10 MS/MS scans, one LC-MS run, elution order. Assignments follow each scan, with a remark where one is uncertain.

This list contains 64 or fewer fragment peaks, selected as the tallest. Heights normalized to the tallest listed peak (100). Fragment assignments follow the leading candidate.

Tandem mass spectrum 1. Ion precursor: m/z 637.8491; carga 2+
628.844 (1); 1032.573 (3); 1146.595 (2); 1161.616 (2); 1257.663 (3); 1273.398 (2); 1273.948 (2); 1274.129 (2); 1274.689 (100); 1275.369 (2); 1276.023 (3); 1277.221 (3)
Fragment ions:
1032.573,y8
1161.616,y9 +E
628.844,prec-H2O²⁺
1274.689,prec
Proposed sequence: LENQMEVRKK - low
Neutral mass: 1273.684 Da

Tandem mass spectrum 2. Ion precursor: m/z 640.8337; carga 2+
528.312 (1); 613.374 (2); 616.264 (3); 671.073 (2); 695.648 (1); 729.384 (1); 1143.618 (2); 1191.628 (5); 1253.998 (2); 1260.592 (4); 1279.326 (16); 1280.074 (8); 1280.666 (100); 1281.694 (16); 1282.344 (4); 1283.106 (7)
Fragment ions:
729.384,y6
1143.618,y10
1191.628,b10
1280.666,prec
Proposed sequence: HDVTVKYYGKA - high
Organism: Homo sapiens; Neutral mass: 1279.653 Da

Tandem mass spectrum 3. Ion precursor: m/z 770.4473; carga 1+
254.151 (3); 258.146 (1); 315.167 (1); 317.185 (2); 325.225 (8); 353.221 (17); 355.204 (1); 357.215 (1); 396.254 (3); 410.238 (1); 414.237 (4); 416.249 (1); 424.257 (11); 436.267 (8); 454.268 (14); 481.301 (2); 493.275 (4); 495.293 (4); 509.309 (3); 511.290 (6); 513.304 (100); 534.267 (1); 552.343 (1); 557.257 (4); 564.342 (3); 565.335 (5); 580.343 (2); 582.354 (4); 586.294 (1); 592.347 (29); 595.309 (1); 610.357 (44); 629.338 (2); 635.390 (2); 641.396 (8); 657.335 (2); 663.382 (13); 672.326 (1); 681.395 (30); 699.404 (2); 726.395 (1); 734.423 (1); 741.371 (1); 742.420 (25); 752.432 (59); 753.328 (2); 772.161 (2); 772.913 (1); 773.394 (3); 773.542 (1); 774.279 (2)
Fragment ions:
317.185,y4
416.249,y5 +V
513.304,y6 +P
641.396,y7 +K
258.146,b2 +EK
355.204,b3 +P
454.268,b4 +V
511.290,b5 +G
610.357,b6 +V
681.395,b7 +A
493.275,b5-H2O
592.347,b6-H2O
663.382,b7-H2O
752.432,prec-H2O
254.151,int. PVG
325.225,int. KPV
353.221,int. PVGV
424.257,int. PVGVA
Proposed sequence: EKPVGVAA - very high
Organism: Homo sapiens; Neutral mass: 769.440 Da

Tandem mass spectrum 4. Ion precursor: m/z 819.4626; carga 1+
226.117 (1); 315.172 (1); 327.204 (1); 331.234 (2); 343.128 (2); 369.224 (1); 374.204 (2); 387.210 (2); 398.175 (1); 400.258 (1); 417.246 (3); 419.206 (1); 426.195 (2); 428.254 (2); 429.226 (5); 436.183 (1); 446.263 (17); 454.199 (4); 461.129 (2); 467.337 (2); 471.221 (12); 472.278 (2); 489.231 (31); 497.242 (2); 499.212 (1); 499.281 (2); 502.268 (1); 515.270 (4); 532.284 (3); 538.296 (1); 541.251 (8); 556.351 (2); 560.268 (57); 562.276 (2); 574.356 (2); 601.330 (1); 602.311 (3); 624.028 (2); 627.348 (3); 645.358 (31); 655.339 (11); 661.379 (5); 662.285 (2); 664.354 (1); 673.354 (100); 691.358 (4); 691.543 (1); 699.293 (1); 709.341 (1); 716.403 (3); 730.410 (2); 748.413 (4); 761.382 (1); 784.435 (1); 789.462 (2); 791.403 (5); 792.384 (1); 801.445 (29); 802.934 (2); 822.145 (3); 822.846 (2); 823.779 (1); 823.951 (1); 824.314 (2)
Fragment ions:
331.234,y3 +AIK
446.263,y4 +D
574.356,y5 +K
374.204,b4
489.231,b5 +D
560.268,b6 +A
673.354,b7 +I
428.254,y4-H2O
556.351,y5-H2O
730.410,y7-H2O
471.221,b5-H2O
655.339,b7-H2O
645.358,a7
801.445,prec-H2O
315.172,int. KDA
Proposed sequence: ASSKDAIK - very high
Neutral mass: 818.455 Da

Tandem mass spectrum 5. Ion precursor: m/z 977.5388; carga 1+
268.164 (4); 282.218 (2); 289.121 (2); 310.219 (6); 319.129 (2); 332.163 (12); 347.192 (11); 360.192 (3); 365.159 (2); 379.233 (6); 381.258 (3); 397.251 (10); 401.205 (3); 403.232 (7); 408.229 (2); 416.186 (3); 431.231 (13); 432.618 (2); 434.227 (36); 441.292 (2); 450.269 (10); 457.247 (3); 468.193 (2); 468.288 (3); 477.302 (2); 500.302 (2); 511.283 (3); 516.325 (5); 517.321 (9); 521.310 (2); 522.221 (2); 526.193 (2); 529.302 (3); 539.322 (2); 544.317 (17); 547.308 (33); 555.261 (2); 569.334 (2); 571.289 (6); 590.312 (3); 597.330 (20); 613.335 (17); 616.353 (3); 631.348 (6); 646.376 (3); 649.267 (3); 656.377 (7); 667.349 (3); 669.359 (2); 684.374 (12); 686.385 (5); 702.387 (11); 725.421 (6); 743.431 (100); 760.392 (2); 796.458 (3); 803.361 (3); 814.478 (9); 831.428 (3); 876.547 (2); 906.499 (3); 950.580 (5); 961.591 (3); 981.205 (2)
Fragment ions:
347.192,y3 +AEK
434.227,y4 +S
547.308,y5 +I
646.376,y6 +V
743.431,y7 +P
814.478,y8 +A
332.163,b3 +YAP
431.231,b4 +V
544.317,b5 +I
631.348,b6 +S
702.387,b7 +A
831.428,b8 +E
529.302,y5-H2O
725.421,y7-H2O
796.458,y8-H2O
613.335,b6-H2O
684.374,b7-H2O
403.232,a4
516.325,a5
268.164,int. APV
310.219,int. PVI
381.258,int. APVI
397.251,int. PVIS
401.205,int. ISAE
468.288,int. PVISA
597.330,int. PVISAE
Proposed sequence: YAPVISAEK - very high
Neutral mass: 976.532 Da

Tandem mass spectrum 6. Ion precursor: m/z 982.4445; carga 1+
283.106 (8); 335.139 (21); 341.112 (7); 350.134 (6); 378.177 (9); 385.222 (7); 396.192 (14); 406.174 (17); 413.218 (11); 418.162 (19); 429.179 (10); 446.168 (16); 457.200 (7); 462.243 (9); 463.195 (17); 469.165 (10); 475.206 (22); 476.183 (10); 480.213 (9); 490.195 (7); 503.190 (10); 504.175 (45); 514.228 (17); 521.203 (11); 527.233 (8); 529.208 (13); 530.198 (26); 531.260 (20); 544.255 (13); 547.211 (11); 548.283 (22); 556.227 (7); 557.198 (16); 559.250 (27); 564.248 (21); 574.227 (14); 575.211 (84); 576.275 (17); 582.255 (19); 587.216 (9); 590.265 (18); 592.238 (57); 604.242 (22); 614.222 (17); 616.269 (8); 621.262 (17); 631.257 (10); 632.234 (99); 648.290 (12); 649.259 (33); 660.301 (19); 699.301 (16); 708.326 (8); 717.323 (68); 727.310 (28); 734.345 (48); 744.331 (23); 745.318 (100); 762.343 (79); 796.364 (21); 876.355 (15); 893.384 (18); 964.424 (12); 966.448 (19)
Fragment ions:
462.243,y5
576.275,y6 +N
796.364,y8 +YG
350.134,b3 +GEY
521.203,b5 +GN
592.238,b6 +A
649.259,b7 +G
762.343,b8 +I
893.384,b9 +M
559.250,y6-NH3
616.269,y7-NH3
503.190,b5-H2O
504.175,b5-NH3
574.227,b6-H2O
575.211,b6-NH3
631.257,b7-H2O
632.234,b7-NH3
744.331,b8-H2O
745.318,b8-NH3
876.355,b9-NH3
564.248,a6
621.262,a7
734.345,a8
964.424,prec-H2O
335.139,int. YGN
406.174,int. YGNA
Proposed sequence: GEYGNAGIMA - very high
Organism: Homo sapiens; Neutral mass: 981.437 Da

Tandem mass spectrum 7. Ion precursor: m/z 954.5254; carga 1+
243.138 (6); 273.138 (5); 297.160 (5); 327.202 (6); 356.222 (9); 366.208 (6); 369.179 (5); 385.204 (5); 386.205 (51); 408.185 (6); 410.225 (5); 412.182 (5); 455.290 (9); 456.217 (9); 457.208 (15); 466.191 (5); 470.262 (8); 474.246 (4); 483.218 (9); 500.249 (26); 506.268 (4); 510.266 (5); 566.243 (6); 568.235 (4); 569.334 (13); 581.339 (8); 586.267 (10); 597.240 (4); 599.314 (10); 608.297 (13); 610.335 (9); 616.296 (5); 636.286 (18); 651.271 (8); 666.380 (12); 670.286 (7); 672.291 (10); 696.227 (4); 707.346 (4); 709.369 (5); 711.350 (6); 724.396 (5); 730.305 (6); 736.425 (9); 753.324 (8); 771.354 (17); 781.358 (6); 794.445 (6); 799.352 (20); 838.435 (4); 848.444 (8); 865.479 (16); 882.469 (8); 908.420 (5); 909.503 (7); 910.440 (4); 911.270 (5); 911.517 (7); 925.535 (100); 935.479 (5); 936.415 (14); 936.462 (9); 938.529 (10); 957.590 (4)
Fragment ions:
386.205,y4
500.249,y5 +N
599.314,y6 +V
243.138,b2 +LE
356.222,b3 +I
455.290,b4 +V
569.334,b5 +N
666.380,b6 +P
794.445,b7 +Q
865.479,b8 +A
369.179,y4-NH3
483.218,y5-NH3
848.444,b8-NH3
297.160,int. PQA
327.202,int. IVN
Proposed sequence: LEIVNPQAA - very high
Organism: Homo sapiens; Neutral mass: 953.518 Da

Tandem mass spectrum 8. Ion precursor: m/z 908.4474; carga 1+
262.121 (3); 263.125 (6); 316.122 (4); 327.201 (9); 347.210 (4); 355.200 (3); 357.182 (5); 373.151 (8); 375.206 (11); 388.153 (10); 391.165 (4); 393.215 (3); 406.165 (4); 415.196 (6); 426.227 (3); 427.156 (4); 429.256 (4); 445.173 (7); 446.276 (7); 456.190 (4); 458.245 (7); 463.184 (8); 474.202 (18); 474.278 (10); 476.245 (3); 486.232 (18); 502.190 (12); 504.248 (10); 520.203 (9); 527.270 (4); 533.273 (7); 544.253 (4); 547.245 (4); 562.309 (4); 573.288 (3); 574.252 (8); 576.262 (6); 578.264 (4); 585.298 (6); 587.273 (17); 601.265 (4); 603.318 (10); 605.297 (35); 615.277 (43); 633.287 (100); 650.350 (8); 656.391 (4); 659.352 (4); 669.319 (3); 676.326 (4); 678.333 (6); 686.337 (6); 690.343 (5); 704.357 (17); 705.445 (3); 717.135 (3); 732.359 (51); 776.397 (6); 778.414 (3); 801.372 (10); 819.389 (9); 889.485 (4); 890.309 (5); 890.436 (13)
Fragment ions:
650.350,y7
406.165,b3 +EEF
463.184,b4 +G
520.203,b5 +G
633.287,b6 +L
732.359,b7 +V
819.389,b8 +S
445.173,b4-H2O
502.190,b5-H2O
615.277,b6-H2O
801.372,b8-H2O
605.297,a6
704.357,a7
890.436,prec-H2O
262.121,int. FGG
327.201,int. GGLV
375.206,int. FGGL
391.165,int. EFGG
Proposed sequence: EEFGGLVSA - very high
Organism: Homo sapiens; Neutral mass: 907.440 Da

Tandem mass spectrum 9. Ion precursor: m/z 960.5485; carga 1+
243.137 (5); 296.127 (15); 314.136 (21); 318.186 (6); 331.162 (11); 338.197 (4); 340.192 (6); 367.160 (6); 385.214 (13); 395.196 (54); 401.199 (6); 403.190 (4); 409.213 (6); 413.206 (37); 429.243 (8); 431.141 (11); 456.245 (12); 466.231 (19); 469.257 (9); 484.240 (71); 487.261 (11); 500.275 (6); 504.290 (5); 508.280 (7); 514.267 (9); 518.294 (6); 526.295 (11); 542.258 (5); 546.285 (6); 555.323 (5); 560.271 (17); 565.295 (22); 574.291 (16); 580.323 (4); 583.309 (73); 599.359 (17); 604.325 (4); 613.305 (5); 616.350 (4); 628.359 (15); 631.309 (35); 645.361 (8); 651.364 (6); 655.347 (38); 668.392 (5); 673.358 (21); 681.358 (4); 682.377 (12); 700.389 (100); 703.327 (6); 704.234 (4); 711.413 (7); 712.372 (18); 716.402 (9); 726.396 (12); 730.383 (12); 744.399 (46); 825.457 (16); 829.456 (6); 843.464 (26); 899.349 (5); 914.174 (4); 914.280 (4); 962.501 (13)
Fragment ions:
700.389,y7
487.261,b4
574.291,b5 +S
673.358,b6 +V
744.399,b7 +A
843.464,b8 +V
682.377,y7-H2O
655.347,b6-H2O
726.396,b7-H2O
825.457,b8-H2O
645.361,a6
716.402,a7
296.127,int. PES-H2O
314.136,int. PES
340.192,int. LPE
413.206,int. PESV
484.240,int. PESVA
583.309,int. PESVAV
Proposed sequence: FLPESVAVV - very high
Organism: Homo sapiens; Neutral mass: 959.541 Da

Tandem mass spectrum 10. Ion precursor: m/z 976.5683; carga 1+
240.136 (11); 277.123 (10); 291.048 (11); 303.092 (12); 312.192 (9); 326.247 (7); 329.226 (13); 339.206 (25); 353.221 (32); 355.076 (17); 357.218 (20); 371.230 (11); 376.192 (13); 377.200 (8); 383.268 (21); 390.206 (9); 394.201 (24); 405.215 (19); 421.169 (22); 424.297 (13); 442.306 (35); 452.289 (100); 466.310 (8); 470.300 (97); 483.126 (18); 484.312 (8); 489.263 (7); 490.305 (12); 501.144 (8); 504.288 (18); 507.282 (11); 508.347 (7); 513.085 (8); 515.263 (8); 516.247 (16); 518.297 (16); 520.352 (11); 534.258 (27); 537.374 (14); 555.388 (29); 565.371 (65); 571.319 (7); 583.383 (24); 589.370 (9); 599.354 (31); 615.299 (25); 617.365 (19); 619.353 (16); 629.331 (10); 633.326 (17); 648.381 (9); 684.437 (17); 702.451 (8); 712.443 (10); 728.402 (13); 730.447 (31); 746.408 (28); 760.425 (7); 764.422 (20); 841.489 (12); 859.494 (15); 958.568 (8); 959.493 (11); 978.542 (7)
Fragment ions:
394.201,y3 +FEV
507.282,y4 +I
764.422,y7 +IGS
326.247,b3 +VII
383.268,b4 +G
470.300,b5 +S
583.383,b6 +I
730.447,b7 +F
859.494,b8 +E
376.192,y3-H2O
633.326,y6-H2O
746.408,y7-H2O
452.289,b5-H2O
565.371,b6-H2O
712.443,b7-H2O
841.489,b8-H2O
442.306,a5
555.388,a6
702.451,a7
958.568,prec-H2O
277.123,int. FE
371.230,int. IIGS
390.206,int. IFE
405.215,int. GSIF
Proposed sequence: VIIGSIFEV - very high
Organism: Homo sapiens; Neutral mass: 975.561 Da

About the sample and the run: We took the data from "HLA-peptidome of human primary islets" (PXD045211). Biological source: Homo sapiens. The peptides were analyzed without enzymatic digestion. Spectra from timsTOF SCP.